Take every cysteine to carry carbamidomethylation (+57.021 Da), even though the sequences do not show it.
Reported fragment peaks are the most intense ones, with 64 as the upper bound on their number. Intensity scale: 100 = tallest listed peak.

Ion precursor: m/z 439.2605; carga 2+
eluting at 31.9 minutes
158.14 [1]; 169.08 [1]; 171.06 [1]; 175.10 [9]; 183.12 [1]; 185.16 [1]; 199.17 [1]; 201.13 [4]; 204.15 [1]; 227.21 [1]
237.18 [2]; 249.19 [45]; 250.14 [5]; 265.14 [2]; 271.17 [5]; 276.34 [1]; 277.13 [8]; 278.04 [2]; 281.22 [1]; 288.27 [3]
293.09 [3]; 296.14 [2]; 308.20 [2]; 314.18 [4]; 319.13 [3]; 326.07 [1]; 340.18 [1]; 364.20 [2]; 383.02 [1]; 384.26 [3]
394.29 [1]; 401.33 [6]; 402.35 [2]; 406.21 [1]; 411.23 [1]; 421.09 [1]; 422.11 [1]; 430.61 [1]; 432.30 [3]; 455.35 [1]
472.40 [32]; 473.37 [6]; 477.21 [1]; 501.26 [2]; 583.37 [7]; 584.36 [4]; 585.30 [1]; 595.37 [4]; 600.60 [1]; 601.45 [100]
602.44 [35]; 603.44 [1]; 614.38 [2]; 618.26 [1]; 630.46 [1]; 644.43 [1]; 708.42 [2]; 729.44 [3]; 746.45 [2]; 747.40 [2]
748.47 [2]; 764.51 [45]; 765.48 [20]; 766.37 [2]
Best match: LYEALIR
Reliability: 0.50
Also possible: IYEALLR, 0.50
Explained peaks, taking the likeliest candidate: y1 (175.10); a2 (249.19); y2-NH3 (271.17); b2 (277.13); y2 (288.27); y3-NH3 (384.26); y3 (401.33); y3 M+1 (402.35); y4 (472.40); y4 M+1 (473.37); y5-H2O (583.37); y5 (601.45); y5 M+1 (602.44); y6-NH3 (747.40); y6 (764.51); y6 M+1 (765.48)

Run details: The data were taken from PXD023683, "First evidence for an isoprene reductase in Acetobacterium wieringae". Sample details: organism: enrichment culture (Acetobacterium wieringae and Comamonas sp.); material: cells; medium: H2/bicarbonate minimal medium; treatment: isoprene; time: 10 days. enzyme=trypsin. Spectra were acquired by HCD fragmentation; the instrument was Orbitrap Fusion Lumos. Fragment masses are of low resolution, good to about 0.5 m/z.